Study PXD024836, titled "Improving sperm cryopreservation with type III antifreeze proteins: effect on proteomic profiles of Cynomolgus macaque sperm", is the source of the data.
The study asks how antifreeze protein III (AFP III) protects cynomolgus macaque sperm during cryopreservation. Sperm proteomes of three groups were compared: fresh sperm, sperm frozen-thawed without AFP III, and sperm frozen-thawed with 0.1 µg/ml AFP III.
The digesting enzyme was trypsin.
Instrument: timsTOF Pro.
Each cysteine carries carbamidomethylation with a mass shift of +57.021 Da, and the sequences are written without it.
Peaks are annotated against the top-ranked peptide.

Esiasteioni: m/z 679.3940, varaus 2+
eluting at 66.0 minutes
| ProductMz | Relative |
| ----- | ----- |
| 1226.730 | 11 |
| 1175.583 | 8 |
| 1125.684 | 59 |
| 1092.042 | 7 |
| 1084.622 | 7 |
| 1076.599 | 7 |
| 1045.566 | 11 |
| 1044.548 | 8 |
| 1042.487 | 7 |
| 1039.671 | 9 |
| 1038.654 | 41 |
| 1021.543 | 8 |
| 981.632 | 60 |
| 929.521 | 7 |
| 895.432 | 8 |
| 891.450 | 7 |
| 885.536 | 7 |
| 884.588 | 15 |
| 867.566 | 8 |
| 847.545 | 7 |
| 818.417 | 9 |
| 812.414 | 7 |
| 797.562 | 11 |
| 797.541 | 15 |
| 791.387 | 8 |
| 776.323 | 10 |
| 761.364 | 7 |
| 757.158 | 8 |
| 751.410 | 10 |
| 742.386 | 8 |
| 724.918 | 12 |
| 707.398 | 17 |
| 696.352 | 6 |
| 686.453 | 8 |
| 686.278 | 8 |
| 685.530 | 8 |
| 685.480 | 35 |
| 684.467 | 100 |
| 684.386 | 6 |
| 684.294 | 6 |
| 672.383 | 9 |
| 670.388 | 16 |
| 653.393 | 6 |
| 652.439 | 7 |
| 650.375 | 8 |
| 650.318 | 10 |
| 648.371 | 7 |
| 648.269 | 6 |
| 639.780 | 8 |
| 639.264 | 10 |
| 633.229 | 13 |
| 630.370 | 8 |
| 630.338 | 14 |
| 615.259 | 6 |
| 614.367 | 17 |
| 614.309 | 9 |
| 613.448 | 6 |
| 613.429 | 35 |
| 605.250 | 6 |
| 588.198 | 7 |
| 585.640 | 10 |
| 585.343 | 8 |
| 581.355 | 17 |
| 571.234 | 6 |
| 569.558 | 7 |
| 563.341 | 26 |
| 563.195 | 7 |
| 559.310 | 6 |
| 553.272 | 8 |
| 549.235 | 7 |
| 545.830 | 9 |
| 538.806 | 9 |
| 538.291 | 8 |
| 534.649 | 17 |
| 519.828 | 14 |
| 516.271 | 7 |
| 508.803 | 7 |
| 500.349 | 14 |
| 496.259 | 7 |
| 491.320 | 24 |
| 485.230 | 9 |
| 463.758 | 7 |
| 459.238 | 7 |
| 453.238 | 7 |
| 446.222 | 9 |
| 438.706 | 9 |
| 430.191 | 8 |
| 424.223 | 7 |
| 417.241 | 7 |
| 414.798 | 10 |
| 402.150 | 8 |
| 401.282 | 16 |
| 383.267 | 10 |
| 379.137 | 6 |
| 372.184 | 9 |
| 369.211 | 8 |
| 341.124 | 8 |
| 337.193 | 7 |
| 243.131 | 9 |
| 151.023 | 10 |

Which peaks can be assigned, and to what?
369.211 [internal PSLA]; 401.282 [y3]; 491.320 [y9++]; 500.349 [y4]; 519.828 [y10++]; 563.341 [y11++]; 581.355 [internal PSLALV]; 613.429 [y5]; 670.388 [prec-H2O++]; 684.467 [y6]; 884.588 [y8]; 981.632 [y9]; 1038.654 [y10]; 1125.684 [y11]; 1226.730 [y12]

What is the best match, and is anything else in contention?
1. MTSGPSLALVLLR - 99%

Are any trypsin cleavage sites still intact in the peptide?
None present.

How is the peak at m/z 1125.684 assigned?
The ion y11 gives the peak at m/z 1125.684; it corresponds to the last 11 residues (SGPSLALVLLR), charge 1+.

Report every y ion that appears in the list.
y3, y4, y5, y6, y8, y9, y10, y11 and y12.

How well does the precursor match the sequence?
Calc. m/z 679.3972, error -4.8 ppm.